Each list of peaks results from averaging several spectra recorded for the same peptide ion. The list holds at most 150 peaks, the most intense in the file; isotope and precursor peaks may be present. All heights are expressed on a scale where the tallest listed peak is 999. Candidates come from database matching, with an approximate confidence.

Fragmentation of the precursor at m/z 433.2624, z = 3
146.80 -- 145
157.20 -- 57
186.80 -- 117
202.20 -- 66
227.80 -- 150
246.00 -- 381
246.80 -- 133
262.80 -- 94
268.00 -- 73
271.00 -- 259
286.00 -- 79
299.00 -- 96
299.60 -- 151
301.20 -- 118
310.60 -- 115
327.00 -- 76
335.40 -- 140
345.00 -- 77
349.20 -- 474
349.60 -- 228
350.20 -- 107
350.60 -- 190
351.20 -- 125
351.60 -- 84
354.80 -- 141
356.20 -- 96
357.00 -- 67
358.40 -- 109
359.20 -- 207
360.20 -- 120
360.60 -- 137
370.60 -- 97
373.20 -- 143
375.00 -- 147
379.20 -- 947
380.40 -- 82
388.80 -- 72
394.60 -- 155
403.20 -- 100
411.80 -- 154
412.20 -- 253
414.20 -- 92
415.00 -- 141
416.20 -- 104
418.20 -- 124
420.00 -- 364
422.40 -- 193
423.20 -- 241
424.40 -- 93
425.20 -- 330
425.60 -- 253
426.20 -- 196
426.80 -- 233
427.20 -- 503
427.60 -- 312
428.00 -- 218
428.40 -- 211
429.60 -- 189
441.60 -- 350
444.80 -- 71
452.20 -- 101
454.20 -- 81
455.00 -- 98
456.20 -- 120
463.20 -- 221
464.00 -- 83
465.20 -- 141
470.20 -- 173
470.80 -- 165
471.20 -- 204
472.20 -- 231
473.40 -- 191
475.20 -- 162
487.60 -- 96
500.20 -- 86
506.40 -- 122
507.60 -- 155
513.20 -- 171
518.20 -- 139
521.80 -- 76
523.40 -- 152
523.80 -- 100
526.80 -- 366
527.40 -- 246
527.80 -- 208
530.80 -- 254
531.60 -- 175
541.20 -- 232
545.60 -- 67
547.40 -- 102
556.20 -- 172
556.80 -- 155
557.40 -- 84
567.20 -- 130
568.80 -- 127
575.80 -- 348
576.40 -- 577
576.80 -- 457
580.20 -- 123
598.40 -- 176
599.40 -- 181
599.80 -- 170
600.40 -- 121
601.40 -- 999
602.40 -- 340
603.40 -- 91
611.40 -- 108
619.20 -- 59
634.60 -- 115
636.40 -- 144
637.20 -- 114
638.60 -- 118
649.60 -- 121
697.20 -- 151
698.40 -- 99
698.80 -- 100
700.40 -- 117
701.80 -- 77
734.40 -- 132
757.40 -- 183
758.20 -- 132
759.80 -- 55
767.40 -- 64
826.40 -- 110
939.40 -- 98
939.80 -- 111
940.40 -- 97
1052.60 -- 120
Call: VSVSPAGVELLVK
Estimated confidence: 99%
Alternative assignments: nothing close
Mods: none | Theoretical neutral mass: 1296.7653 Da | Intensity explained: 33%
Ions assigned:
246.00	y2+
268.00	b3-H2O+
286.00	b3+
299.60	b7++
349.20	b8++
359.20	y3+
373.20	b4+
379.20	y7++
427.20	parent-H2O+++
452.20	b5-H2O+
463.20	y9++
470.20	b5+ or b10++
472.20	y4+
526.80	b11++
541.20	b6+
556.20	y11++
576.40	b12++
599.80	y12++
601.40	y5+
602.40	y5+ isotope
697.20	b8+
700.40	y6+
757.40	y7+
826.40	b9+
939.40	b10+
1052.60	b11+

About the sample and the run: Sampled organism(s): Danio rerio. Peptides were fragmented with CID. Fragments were measured at unit resolution, so match them within 0.5 m/z.